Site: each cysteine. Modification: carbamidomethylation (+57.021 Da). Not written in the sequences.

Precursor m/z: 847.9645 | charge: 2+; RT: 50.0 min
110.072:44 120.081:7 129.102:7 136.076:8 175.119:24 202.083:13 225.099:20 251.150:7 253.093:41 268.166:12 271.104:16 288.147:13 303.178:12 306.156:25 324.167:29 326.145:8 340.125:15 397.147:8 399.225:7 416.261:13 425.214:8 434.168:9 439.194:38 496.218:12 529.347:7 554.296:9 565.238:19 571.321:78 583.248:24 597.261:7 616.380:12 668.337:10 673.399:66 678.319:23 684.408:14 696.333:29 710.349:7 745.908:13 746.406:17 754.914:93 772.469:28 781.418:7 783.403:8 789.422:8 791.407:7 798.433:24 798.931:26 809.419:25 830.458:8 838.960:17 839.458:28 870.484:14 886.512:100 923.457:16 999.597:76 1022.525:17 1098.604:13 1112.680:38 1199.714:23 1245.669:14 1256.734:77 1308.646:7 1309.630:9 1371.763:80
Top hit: VSHN(deam)GSLINVGSLLQR, probability 0.99
PTMs: deamidation on N4; Formula: C72H123N23O24; Mass error: +2.0 ppm; Species: Homo sapiens; Order taken from the database: none
Peak annotations: 110.07 immonium H, 175.12 y1, 225.10 internal SH, 253.09 internal HN(deam), 303.18 y2, 306.16 b3-H2O, 324.17 b3, 340.13 internal SHN(deam), 397.15 internal SHN(deam)G, 416.26 y3, 439.19 b4, 496.22 b5, 529.35 y4, 565.24 b6-H2O, 583.25 b6, 616.38 y5, 668.34 a7, 673.40 y6, 678.32 b7-H2O, 696.33 b7, 745.91 y14-H2O^2, 746.41 y14-NH3^2, 754.91 y14^2, 772.47 y7, 781.42 a8, 789.42 y15-H2O^2, 791.41 b8-H2O, 798.43 y15^2, 798.93 y15^2 13C, 809.42 b8, 838.96 prec-H2O^2, 839.46 prec-NH3^2, 886.51 y8, 923.46 b9, 999.60 y9, 1022.53 b10, 1112.68 y10, 1199.71 y11, 1256.73 y12, 1371.76 y13

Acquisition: Biological source: Homo sapiens. Ions fragmented via HCD.